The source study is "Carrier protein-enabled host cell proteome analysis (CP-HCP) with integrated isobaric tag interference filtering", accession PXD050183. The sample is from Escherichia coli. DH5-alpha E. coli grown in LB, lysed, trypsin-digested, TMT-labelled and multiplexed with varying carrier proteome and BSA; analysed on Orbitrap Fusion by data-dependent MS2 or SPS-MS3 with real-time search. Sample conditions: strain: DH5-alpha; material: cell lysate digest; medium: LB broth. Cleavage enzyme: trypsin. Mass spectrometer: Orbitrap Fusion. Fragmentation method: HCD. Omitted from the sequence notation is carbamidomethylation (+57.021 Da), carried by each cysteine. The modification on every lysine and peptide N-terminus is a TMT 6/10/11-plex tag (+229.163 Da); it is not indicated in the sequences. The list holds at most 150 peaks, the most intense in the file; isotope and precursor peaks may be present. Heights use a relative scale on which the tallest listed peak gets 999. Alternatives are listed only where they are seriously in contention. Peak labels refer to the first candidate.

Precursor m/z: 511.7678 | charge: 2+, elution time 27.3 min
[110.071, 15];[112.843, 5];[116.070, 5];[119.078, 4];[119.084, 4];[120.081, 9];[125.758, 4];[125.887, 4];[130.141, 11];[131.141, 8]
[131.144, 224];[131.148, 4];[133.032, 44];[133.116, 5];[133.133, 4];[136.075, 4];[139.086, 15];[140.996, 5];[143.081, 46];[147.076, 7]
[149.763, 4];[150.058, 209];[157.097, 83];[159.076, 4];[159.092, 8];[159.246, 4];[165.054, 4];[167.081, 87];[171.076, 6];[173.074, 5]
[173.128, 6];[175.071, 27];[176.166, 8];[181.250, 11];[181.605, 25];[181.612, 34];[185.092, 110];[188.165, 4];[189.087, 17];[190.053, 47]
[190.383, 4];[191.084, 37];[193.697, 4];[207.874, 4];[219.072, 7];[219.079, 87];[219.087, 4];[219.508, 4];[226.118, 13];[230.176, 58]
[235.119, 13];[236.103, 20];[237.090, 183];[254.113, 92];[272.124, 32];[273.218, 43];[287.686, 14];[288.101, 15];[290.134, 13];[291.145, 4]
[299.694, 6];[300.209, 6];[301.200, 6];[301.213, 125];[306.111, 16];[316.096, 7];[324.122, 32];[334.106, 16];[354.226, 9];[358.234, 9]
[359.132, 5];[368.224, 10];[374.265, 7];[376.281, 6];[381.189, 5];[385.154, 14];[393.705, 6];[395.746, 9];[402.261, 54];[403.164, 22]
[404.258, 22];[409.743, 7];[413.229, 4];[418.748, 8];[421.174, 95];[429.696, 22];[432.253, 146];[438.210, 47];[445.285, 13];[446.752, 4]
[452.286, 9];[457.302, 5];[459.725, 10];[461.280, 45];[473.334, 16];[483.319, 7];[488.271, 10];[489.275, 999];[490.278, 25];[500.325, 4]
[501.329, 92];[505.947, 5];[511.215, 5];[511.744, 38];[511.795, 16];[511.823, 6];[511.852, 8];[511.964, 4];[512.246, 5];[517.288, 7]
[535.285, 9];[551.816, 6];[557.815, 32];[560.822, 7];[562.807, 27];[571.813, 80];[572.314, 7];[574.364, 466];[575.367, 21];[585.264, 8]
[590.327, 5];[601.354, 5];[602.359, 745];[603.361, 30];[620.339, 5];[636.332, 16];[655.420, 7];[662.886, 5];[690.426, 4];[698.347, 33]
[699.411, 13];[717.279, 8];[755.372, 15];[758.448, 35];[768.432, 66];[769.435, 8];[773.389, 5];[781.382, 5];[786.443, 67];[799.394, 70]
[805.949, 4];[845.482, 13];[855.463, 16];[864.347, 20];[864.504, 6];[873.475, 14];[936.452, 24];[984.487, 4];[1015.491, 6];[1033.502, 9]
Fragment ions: 130.141 reporter, 131.141 reporter, 131.144 reporter, 131.148 reporter, 147.076 internal SS-CO, 150.058 y1, 157.097 internal PS-CO, 167.081 internal PS-H2O, 175.071 internal SS, 185.092 internal PS, 219.079 y2-H2O, 237.090 y2, 254.113 internal PSS-H2O, 272.124 internal PSS, 273.218 a1, 301.213 b1, 306.111 y3-H2O, 324.122 y3, 403.164 y4-H2O, 404.258 a2, 421.174 y4, 432.253 b2, 461.280 a3, 489.275 b3, 490.278 b3 isotope, 574.364 a4, 575.367 a4 isotope, 602.359 b4, 603.361 b4 isotope, 699.411 b5, 758.448 a6, 768.432 b6-H2O, 769.435 b6-H2O isotope, 786.443 b6, 845.482 a7, 855.463 b7-H2O, 873.475 b7
Best candidate: AMGIPSSM - 0.99
Chemical formula: C40[13C]4H76N9[15N]O13S2
Error: +7.0 ppm
Bonds covered: 7 of 7
Protein: Citrate synthase (gltA, P0ABH7)
Taxon: Escherichia coli
Peptide ends: one end was not made by the enzyme
Residues whose order the peaks leave open: none